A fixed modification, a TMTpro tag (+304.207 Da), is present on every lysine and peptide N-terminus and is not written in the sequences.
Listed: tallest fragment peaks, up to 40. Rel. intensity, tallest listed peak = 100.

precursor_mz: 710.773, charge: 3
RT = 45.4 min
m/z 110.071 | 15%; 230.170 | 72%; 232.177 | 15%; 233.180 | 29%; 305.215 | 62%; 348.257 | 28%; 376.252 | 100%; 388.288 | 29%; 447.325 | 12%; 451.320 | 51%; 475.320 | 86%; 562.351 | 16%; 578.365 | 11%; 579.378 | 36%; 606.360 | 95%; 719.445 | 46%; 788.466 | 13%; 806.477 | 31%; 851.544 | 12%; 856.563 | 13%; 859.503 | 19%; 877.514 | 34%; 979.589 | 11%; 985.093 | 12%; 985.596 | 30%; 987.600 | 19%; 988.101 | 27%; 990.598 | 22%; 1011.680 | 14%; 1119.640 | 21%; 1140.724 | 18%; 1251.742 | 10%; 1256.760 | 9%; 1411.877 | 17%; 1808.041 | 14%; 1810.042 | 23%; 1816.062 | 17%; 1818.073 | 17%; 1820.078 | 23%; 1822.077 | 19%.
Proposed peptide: AVMISAIEKQK
Match probability: 99%
Lower-ranked matches: none
Modifications: only the fixed ones; Formula: C77[13C]21H171N17[15N]6O25S; Calculated mass: 2129.3064 Da; Matched intensity: 64%; Cleavages seen: 10 of 10; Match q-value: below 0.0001; From protein: Splicing factor 3B subunit 3 (SF3B3, Q15393); Protein positions: 129-139
Peak annotations:
305.215 → intact tag
348.257 → a(1)
376.252 → b(1)
447.325 → a(2)
451.320 → y(1)
475.320 → b(2)
562.351 → y(2)-NH3
578.365 → a(3)
579.378 → y(2)
606.360 → b(3)
719.445 → b(4)
788.466 → b(5)-H2O
806.477 → b(5)
859.503 → b(6)-H2O
877.514 → b(6)
990.598 → b(7)
1011.680 → y(3)
1119.640 → b(8)
1140.724 → y(4)
1411.877 → y(7)

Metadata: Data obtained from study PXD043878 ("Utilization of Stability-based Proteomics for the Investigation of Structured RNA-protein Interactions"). Organism(s): Homo sapiens. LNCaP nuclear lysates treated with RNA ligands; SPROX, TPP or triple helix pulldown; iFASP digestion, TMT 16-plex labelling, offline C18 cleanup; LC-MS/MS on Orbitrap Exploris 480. Conditions of this sample: strain: LNCaP; material: nuclear lysate. Digest: trypsin. Fragmentation: HCD; instrument: Orbitrap Exploris 480.